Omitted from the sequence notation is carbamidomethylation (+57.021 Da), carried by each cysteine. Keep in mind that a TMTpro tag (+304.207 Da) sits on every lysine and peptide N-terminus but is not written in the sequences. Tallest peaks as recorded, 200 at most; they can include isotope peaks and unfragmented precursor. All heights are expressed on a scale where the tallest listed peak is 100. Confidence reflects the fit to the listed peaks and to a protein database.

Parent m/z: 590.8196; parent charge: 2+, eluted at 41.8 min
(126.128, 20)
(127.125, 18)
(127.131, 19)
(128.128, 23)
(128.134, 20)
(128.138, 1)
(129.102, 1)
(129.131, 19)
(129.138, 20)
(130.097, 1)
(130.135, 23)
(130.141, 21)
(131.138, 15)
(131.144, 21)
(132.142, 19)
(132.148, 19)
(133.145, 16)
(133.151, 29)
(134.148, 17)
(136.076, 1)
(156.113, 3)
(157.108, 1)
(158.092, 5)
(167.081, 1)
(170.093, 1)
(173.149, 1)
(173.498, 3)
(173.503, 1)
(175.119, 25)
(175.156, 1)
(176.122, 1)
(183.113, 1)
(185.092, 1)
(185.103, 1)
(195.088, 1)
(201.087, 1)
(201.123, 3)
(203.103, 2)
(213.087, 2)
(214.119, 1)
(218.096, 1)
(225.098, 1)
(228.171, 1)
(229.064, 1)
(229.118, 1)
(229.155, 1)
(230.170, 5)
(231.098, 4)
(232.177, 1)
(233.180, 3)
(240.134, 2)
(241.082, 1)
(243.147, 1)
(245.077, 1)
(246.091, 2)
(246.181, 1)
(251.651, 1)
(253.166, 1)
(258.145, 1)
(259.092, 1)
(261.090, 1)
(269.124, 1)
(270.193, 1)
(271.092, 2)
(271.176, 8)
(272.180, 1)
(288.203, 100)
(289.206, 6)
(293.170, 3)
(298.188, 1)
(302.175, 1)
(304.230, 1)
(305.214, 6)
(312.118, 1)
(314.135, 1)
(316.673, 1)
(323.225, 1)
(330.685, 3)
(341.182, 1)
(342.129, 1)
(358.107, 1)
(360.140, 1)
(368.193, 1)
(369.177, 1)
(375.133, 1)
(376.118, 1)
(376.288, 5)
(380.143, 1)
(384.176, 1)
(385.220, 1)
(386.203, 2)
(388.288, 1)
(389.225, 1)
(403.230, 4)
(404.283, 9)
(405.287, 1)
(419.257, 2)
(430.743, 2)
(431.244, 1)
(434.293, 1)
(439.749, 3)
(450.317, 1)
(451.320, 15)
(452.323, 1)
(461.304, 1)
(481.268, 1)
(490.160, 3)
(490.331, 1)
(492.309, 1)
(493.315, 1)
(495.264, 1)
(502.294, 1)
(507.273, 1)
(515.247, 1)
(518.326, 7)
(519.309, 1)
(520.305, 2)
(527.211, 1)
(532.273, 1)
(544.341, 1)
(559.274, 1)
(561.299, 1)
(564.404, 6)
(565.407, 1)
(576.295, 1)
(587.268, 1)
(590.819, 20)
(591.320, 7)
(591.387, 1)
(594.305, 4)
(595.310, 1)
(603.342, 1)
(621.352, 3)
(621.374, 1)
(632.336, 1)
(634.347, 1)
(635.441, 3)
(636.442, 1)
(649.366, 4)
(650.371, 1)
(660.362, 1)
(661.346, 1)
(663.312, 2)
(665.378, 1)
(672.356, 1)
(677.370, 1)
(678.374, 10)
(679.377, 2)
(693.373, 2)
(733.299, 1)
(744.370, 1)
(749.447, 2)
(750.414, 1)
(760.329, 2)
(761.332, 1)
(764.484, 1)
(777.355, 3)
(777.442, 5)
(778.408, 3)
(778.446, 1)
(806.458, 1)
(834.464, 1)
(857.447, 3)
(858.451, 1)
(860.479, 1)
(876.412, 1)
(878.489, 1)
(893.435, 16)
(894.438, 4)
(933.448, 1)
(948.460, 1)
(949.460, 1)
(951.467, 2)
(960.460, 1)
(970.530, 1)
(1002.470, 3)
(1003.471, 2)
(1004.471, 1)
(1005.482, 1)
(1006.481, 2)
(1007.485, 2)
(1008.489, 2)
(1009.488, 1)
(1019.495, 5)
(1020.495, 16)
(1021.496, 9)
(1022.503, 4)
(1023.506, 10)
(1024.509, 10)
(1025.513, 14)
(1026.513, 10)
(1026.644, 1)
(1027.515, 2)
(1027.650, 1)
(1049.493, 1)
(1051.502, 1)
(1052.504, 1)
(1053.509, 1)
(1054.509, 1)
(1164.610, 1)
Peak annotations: 175.12 [y1 +R]; 288.20 [y2 +L]; 403.23 [y3 +D]; 532.27 [y4 +E]; 663.31 [y5 +M]; 777.36 [y6 +N]; 404.28 [b1 +V]; 518.33 [b2 +N]; 649.37 [b3 +M]; 778.41 [b4 +E]; 893.44 [b5 +D]; 157.11 [y1-H2O]; 158.09 [y1-NH3]; 270.19 [y2-H2O]; 271.18 [y2-NH3]; 385.22 [y3-H2O]; 386.20 [y3-NH3]; 515.25 [y4-NH3]; 760.33 [y6-NH3]; 632.34 [b3-NH3]; 876.41 [b5-NH3]; 376.29 [a1]; 490.33 [a2]; 621.37 [a3]; 750.41 [a4]; 590.82 [prec(2+)]; 201.12 [int DL-CO]; 218.10 [int NM-CO]; 229.12 [int DL]; 245.08 [int ED]; 246.09 [int NM]; 261.09 [int ME]; 358.11 [int MED-H2O]; 375.13 [int NME]; 376.12 [int MED]; 490.16 [int NMED]; 305.21 [tag ion]; 126.13 [reporter]; 127.13 [reporter]; 127.13 [reporter]; 128.13 [reporter]; 128.13 [reporter]; 128.14 [reporter]; 129.13 [reporter]; 129.14 [reporter]; 130.14 [reporter]; 130.14 [reporter]; 131.14 [reporter]; 131.14 [reporter]; 132.14 [reporter]; 132.15 [reporter]; 133.15 [reporter]; 133.15 [reporter]; 134.15 [reporter]; 176.12 [y1+i]; 272.18 [y2-NH3+i]; 289.21 [y2+i]; 405.29 [b1+i]; 591.32 [prec(2+)+i]; 650.37 [b3+i]; 761.33 [y6-NH3+i]; 894.44 [b5+i]
Candidates: {"VNMEDLR": "99%"}
PTMs: only the fixed ones | Theoretical neutral mass: 1179.6242 Da | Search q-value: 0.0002 | Order not shown by the fragments: none

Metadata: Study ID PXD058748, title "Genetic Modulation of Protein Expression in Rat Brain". The biological source of the sample is Rattus norvegicus. Conditions of this sample: material: whole brain. Digestion of the proteins employed trypsin. Instrument = Orbitrap Fusion; fragmentation = HCD.